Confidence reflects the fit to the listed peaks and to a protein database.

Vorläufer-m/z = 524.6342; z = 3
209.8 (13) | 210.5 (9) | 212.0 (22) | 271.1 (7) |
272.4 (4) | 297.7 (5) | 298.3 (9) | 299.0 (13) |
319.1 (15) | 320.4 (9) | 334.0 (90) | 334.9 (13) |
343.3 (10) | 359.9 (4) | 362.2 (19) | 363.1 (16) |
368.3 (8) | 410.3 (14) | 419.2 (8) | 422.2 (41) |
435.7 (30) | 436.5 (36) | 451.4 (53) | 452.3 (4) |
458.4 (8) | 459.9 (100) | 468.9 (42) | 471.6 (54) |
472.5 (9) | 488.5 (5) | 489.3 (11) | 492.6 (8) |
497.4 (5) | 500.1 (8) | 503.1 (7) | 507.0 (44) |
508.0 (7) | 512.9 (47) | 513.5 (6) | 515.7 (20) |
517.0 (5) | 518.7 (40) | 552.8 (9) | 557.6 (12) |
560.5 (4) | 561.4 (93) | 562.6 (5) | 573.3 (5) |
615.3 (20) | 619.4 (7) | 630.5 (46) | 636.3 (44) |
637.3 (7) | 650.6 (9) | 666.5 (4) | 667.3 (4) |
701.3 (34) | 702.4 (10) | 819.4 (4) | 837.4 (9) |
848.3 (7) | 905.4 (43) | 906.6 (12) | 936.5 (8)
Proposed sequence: (tmtpro)-EQSSTVNAK(tmtpro)
P(correct): 0.90
Other candidates: n/a
Modifications: a TMTpro tag on the N-terminus and a TMTpro tag on K9; Molecular formula: C54[13C]14H116N14[15N]4O23; Intensity explained: 33%; Organism: Homo sapiens; Residues whose order the peaks leave open: E1-T5, N7-A8
Peak annotations:
mz,ion
451.4,y1
636.3,y3
368.3,y4++
837.4,b5
936.5,b6
468.9,b6++
561.4,b8++
619.4,y3-NH3
459.9,b6-H2O++
419.2,b5++ or y5++
518.7,p-H2O+++
452.3,y1 iso1
637.3,y3 iso1

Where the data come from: Taxonomy: Homo sapiens. The study maps ERK-dependent protein and phosphosite changes in KRAS mutant pancreatic cancer cell lines treated with the selective ERK1/2 inhibitor SCH772984 or DMSO for 1 and 24 h. Each cell line forms one TMTpro 16-plex set (quadruplicates per condition and time), fractionated by high-pH reversed phase and analysed for global proteome and Fe-NTA/TiO2-enriched phosphoproteome. Conditions of this sample: material: cultured cells; health: pancreatic ductal adenocarcinoma (KRAS mutant); extract: total peptides (global proteome); multiplexed conditions: SCH772984 1 uM vs vehicle (DMSO), 1 h and 24 h; fraction: 16. Proteins were proteolysed with trypsin. Which instrument and fragmentation? Orbitrap Fusion Lumos and CID. Fragments were measured at unit resolution, so match them within 0.5 m/z.